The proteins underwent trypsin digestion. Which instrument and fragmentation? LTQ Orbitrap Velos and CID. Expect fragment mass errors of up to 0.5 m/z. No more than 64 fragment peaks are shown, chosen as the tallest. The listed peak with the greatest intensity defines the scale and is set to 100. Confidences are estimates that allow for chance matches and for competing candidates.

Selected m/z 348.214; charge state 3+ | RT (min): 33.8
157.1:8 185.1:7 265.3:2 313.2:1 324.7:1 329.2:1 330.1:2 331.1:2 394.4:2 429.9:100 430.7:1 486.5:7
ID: ALAEEIKLR [very high, 99%]
PTMs: none
Monoisotopic mass: 1041.6182 Da
Share of listed intensity explained: 93%
Backbone bonds with an ion: 4 of 8
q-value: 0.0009
Observed mass: 1041.620 Da
Order not fixed by the main ion series: E5-R9
Identified fragments: 157.1 a2 or y1-H2O; 185.1 b2; 330.1 y5++; 394.4 y6++; 429.9 y7++; 486.5 y8++